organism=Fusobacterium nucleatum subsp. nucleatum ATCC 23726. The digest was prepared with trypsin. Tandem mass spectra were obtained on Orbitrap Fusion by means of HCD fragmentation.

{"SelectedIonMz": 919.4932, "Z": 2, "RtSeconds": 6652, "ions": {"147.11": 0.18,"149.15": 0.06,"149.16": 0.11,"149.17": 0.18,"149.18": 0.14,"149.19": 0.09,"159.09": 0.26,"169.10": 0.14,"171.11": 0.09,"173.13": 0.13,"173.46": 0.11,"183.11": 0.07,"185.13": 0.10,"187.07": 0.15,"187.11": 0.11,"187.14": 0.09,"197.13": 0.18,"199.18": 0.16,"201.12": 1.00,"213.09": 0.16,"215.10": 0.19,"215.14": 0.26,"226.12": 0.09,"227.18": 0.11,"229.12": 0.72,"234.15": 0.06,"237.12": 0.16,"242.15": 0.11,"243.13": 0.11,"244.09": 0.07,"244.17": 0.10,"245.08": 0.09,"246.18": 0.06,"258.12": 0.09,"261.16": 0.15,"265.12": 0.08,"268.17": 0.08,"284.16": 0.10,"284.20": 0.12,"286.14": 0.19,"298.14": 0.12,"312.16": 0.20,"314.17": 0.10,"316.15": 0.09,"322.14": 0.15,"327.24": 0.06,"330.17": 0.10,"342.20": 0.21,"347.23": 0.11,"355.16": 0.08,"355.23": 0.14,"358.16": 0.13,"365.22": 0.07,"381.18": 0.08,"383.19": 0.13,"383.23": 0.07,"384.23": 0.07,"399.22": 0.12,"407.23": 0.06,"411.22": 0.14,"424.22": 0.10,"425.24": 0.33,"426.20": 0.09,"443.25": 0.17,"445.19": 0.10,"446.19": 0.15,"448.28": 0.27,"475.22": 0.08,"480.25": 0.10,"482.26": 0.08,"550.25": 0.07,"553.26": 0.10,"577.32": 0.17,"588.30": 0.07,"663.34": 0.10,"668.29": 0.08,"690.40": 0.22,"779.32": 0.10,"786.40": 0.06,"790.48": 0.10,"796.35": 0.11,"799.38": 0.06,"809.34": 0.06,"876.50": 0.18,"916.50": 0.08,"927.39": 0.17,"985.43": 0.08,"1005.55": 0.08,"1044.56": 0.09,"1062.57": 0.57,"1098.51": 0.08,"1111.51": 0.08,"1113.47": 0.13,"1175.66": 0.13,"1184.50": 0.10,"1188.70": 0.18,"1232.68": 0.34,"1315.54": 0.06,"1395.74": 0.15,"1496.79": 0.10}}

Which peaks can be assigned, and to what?
- y1 +K, 147.11
- y2 +V, 246.18
- y3 +T, 347.23
- y4 +T, 448.28
- y5 +E, 577.32
- y6 +L, 690.40
- y8 +SV, 876.50
- y9 +E, 1005.55
- y10 +G, 1062.57
- y11 +I, 1175.66
- y12 +G, 1232.68
- y13 +Y, 1395.74
- y14 +T, 1496.79
- b2 +DI, 229.12
- b3 +I, 342.20
- b4 +T, 443.25
- b6 +YG, 663.34
- y10-H2O, 1044.56
- b4-H2O, 425.24
- b5-H2O, 588.30
- a2, 201.12
- int ESV-H2O, 298.14
- int ESV, 316.15
- int TYG, 322.14

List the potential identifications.
* DIITYGIGESVLETTVK: 99%